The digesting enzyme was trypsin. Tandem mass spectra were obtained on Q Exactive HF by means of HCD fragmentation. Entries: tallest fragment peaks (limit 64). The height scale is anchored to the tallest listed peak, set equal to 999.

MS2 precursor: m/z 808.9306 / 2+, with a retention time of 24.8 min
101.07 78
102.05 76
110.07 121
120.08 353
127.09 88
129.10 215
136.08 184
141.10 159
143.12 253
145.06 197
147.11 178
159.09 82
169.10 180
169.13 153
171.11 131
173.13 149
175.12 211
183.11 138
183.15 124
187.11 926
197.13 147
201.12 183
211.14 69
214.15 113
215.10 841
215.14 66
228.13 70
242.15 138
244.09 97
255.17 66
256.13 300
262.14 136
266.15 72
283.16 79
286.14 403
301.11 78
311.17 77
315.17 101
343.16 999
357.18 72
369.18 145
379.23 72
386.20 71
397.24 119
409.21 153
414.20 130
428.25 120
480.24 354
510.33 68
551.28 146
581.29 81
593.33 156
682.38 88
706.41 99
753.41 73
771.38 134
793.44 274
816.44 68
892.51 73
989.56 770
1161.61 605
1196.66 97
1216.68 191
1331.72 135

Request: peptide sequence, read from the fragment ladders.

The precursor, m/z 808.9306 with charge state 2+, has neutral mass 1615.847 Da.

The y ladder begins at 19.018 (water plus a proton) and is read from the C-terminus:
y1 147.11: +128.09 = K
y2 262.14: +115.03 = D
y3 409.21: +147.07 = F
y4 480.24: +71.03 = A
y5 593.33: +113.09 = L/I
y6 706.41: +113.08 = L/I
y7 793.44: +87.03 = S
y8 892.51: +99.07 = V
y9 989.56: +97.05 = P
y10 1161.61: +172.05 = D(+57.02)
y12 1331.72: +170.11 = a gap that could be A + V, or G + L/I
Final y -> MH+: 285.13 = a gap that could be E + R, or V + W

b series | from N-terminus | start H+ (1.007):
b2 215.10: +214.09 = a gap that could be D + V
b3 286.14: +71.04 = A
b4 343.16: +57.02 = G

The complement of y 1161.61 lies 113.09 from b 343.16: L/I

Combined: (214.09 Da)AGLD(cam)PVSLLAFDK. These steps give only the mass of each gap. Each L may be isoleucine.

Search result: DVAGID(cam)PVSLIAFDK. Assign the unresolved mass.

- DV: calculated 214.095, observed 214.09
Its calculated mass is 1615.846 Da, and the precursor gives 1615.847.

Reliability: 0.90
Fragment assignments:
- 120.08: imm(F)
- 129.10: y1-H2O
- 143.12: internal VA-CO
- 147.11: y1
- 169.13: internal PV-CO
- 171.11: internal VA
- 173.13: internal SL-CO
- 183.11: internal SL-H2O
- 187.11: a2
- 197.13: internal PV
- 201.12: internal SL
- 215.10: b2
- 228.13: internal VAG
- 242.15: internal AGI
- 262.14: y2
- 286.14: b3
- 315.17: a4
- 343.16: b4
- 369.18: internal D(cam)PV
- 397.24: internal PVSL
- 409.21: y3
- 414.20: internal AGID(cam)
- 480.24: y4
- 510.33: internal PVSLI
- 593.33: y5
- 706.41: y6
- 793.44: y7
- 892.51: y8
- 989.56: y9
- 1161.61: y10
- 1331.72: y12